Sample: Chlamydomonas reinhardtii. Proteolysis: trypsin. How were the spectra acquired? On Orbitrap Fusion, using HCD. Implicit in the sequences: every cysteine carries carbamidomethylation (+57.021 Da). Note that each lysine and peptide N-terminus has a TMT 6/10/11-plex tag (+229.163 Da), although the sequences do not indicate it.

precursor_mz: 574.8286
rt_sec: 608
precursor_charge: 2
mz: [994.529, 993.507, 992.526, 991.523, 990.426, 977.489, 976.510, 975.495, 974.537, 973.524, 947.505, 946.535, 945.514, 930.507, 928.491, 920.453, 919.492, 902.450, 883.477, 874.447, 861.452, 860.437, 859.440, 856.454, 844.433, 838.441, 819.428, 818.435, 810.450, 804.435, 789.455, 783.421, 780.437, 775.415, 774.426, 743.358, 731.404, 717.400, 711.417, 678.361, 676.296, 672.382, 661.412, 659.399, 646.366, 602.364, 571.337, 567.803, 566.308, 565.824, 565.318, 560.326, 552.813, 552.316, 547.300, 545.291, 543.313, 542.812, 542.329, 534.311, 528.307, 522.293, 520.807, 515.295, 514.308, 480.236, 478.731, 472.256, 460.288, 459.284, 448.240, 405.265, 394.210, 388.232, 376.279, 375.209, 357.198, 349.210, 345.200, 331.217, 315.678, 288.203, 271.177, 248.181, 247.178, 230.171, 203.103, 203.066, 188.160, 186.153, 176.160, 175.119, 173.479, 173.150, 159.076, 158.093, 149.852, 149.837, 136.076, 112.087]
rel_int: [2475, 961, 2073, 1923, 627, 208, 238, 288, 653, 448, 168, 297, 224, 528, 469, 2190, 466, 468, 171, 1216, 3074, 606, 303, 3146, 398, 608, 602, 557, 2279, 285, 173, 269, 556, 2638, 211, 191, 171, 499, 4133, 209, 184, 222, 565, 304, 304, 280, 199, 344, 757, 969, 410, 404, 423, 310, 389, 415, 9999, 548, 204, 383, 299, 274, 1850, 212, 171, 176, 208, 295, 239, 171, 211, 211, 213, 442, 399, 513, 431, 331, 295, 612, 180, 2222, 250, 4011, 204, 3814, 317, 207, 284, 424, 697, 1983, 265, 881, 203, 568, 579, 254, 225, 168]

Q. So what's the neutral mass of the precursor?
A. Subtract 1.00728 from the m/z and multiply the result by 2: 1147.643 Da.

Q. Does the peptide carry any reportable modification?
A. Negative.

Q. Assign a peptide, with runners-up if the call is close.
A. TSEVASGLR, near certain, 99%

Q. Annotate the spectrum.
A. 112.087 (imm. R-NH3), 158.093 (y1-NH3+), 175.119 (y1+), 230.171 (intact tag), 271.177 (y2-NH3+), 288.203 (y2+), 331.217 (b1+), 357.198 (y7-H2O++), 547.300 (b3+), 565.824 (parent-H2O++), 566.308 (parent-NH3++), 602.364 (y6+), 646.366 (b4+), 717.400 (b5+), 731.404 (y7+), 804.435 (b6+), 818.435 (y8+), 861.452 (b7+), 974.537 (b8+)

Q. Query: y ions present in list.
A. y1, y2, y6, y7 and y8.